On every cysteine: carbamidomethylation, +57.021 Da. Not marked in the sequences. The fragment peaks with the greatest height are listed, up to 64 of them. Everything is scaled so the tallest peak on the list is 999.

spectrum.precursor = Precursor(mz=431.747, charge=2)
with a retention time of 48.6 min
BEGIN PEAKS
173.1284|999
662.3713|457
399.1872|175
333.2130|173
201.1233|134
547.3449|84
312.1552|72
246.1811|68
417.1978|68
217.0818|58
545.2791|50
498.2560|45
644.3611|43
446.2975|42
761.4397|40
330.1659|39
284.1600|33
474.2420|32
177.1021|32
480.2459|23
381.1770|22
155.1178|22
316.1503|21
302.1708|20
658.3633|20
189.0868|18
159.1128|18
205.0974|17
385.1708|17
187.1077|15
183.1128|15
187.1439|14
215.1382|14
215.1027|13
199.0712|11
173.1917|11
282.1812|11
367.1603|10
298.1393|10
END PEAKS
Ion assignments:
ion	m/z
internal SV-CO	159.1128
a2	173.1284
b2-H2O	183.1128
internal SV	187.1077
internal DT-CO	189.0868
internal DT-H2O	199.0712
b2	201.1233
internal VD	215.1027
y4-NH3^2	215.1382
internal DT	217.0818
y2	246.1811
internal TIS-H2O	284.1600
b3-H2O	298.1393
internal TIS	302.1708
internal DTI-H2O	312.1552
b3	316.1503
internal DTI	330.1659
y3	333.2130
b4-H2O	399.1872
b4	417.1978
y4	446.2975
y5	547.3449
y6-H2O	644.3611
y6	662.3713
y7	761.4397
Leading candidate: TVDTISVK
Assignment confidence: 99%
Chemical formula: C37H67N9O14; Monoisotopic mass: 861.4807 Da; Cleavages seen: 6 of 7; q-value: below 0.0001; Source protein: Xanthine-guanine phosphoribosyltransferase (gpt, Q5LRI5); Protein positions: 68-75; Organism: Ruegeria pomeroyi; Observed mass: 861.479 Da; Order not shown by the fragments: V7-K8

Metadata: Organisms in this study: Alteromonas macleodii and Ruegeria pomeroyi DSS-3. Experimental condition: strain: DSS-3; material: cells; medium: acetate. Cleaved with trypsin. Measurements were performed with Orbitrap Fusion as the instrument.